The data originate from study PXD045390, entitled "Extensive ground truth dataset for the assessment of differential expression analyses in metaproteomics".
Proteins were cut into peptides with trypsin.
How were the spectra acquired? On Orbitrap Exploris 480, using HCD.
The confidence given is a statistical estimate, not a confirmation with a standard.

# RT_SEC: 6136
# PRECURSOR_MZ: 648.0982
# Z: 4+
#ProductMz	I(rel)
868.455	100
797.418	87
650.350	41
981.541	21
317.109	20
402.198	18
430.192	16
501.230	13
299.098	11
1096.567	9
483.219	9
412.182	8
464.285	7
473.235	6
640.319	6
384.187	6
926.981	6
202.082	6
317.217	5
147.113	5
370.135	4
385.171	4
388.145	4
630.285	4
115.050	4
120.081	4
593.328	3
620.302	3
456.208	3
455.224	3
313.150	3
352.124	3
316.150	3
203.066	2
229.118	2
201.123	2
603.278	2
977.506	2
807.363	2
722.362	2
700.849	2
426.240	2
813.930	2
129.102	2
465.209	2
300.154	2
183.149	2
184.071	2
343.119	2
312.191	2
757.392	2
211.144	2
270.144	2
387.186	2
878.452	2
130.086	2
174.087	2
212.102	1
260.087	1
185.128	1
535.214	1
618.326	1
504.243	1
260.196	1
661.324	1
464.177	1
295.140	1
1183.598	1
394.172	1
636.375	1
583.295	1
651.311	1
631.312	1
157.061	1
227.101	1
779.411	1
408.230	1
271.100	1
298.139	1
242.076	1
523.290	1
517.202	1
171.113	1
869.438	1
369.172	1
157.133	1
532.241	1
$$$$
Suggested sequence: PNTIPITPELIASHGLKPDEYQR - fairly high, 90%
Chemical formula: C116H185N31O36 | Monoisotopic mass: 2588.3599 Da | Mass error: +1.5 ppm | Intensity explained: 6% | Bond coverage: 11 of 22 | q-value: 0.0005 | Measured neutral mass: 2588.364 Da | Specificity: one end was not made by the enzyme | Residues the ladder does not order: P1-N2, A12-K17, P18-R23
Fragment annotation:
926.981  y(16)^2
313.150  b(3)
977.506  y(17)^2
807.363  y(6)
700.849  y(12)^2
426.240  b(4)
813.930  y(14)^2
757.392  y(13)^2
878.452  y(15)^2
212.102  b(2)
618.326  y(16)^3
295.140  b(3)-H2O
636.375  b(6)
408.230  b(4)-H2O
523.290  b(5)
869.438  y(15)-H2O^2